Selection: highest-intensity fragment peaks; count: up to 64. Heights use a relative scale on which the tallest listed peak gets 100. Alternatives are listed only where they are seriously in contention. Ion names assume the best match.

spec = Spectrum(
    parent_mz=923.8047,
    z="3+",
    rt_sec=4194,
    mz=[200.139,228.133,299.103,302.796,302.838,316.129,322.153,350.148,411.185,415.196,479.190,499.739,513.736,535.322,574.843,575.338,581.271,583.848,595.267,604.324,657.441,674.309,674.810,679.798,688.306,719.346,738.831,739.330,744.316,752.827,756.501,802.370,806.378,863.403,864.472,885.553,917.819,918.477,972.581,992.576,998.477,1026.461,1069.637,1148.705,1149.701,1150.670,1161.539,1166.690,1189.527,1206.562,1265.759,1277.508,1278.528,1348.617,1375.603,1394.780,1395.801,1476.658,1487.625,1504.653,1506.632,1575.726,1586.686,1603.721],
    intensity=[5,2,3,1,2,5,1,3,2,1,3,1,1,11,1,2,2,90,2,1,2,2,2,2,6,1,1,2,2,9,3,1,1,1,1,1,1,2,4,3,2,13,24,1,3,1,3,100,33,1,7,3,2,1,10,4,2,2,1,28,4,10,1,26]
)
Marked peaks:
mz,ion
657.441,y5
756.501,y6
885.553,y7
972.581,y8
1069.637,y9
535.322,y9 2+
1166.690,y10
583.848,y10 2+
1265.759,y11
228.133,b2
604.324,b5
719.346,b6
806.378,b7
863.403,b8
1026.461,b9
513.736,b9 2+
1189.527,b10
595.267,b10 2+
1375.603,b11
688.306,b11 2+
1504.653,b12
752.827,b12 2+
1603.721,b13
802.370,b13 2+
574.843,y10-H2O 2+
575.338,y10-NH3 2+
679.798,b11-NH3 2+
1487.625,b12-NH3
744.316,b12-NH3 2+
1586.686,b13-NH3
200.139,a2
1161.539,a10
1476.658,a12
1575.726,a13
316.129,int. WE
322.153,int. YW-CO
350.148,int. YW
411.185,int. PPSE
415.196,int. WEV
479.190,int. YWE
Candidate: NLGYRDSGYYWEVPPSEVQLLKR [near certain]
Modified residues: none | Elemental formula: C127H189N33O37 | Calculated mass: 2768.3922 Da | Mass error: +0.0 ppm | Explained intensity: 90% | Protein's organism: Mus musculus | Observed mass: 2768.392 Da

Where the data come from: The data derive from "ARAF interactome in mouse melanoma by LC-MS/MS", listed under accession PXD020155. Material from Mus musculus was analysed. Experimental condition: strain: NRAS-mutated mouse melanoma cells; material: cultured melanoma cells; medium: HAM F-12 with 10% fetal bovine serum; extract: anti-ARAF immunoprecipitation, on-bead tryptic digest. The enzyme used for digestion was trypsin. Precursors were fragmented using HCD; instrument: Q Exactive HF-X.